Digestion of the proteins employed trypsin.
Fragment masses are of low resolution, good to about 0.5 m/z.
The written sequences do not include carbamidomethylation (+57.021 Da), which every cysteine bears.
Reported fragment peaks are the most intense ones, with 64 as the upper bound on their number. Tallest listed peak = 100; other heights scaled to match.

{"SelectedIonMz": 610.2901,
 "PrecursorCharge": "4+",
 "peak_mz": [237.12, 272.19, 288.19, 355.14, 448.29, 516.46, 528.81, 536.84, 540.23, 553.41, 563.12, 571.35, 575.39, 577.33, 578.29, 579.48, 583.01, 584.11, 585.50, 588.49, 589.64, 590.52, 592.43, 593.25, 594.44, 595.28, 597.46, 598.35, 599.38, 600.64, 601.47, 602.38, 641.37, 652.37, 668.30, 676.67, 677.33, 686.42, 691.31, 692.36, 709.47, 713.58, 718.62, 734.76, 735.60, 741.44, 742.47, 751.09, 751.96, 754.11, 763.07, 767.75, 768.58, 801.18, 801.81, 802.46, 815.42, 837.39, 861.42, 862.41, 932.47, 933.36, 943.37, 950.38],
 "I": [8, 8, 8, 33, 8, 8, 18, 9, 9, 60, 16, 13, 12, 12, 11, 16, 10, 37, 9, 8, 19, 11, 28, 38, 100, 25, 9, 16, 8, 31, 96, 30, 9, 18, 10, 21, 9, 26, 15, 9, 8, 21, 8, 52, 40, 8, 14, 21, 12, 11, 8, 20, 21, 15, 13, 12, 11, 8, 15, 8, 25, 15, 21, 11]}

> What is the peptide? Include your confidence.
HVLEDDKTETEVQM[Oxidation]VQHMPR
Est. probability: 98%

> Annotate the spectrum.
237.12 -> b2, 272.19 -> y2, 355.14 -> b6 2+, 540.23 -> y4, 594.44 -> b5, 595.28 -> b5 isotope, 668.30 -> y5, 686.42 -> y11 2+, 709.47 -> b6, 734.76 -> y18 3+, 751.09 -> y12 2+, 763.07 -> b13 2+, 837.39 -> b7

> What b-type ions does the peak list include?
b2, b5, b6, b7 and b13.

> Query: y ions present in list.
y2, y4, y5, y11, y12 and y18.

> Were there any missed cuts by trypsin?
1 missed: after K7.

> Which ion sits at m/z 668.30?
That's y5 at m/z 668.30, in other words the last 5 residues (QHMPR), charge 1+.